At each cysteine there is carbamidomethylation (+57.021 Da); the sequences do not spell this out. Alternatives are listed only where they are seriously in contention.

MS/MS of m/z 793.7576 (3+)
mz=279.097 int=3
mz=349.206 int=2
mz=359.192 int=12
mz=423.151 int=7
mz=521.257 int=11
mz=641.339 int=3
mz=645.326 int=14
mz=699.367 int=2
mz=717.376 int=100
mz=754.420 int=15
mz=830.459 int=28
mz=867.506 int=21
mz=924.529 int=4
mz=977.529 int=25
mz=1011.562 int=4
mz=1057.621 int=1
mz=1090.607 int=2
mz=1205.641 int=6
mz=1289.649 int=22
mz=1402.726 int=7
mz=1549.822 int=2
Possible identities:
#1 LRQENLLGSYDLFLPVGDTTK, confident, 99%
Molecular formula: C107H171N27O34
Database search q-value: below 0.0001
Measured neutral mass: 2378.251 Da
Labelled peaks: internal-YD 279.097; y3 349.206; y7 2+ 359.192; internal-GSYD 423.151; y5 521.257; b5 641.339; b11 2+ 645.326; y7-H2O 699.367; y7 717.376; b6 754.420; y8 830.459; b7 867.506; b8 924.529; y9 977.529; b9 1011.562; y10 1090.607; y11 1205.641; b11 1289.649; b12 1402.726; b13 1549.822

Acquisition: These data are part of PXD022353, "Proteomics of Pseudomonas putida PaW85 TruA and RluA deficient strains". Sampled organism(s): Pseudomonas putida KT2440. Sample details: strain: PaW85 (KT2440 isogenic); material: whole cells; genotype: wild type; medium: M9 glucose + casamino acids; time: mid-log phase. Protease: trypsin. Instrument of acquisition: LTQ Orbitrap XL.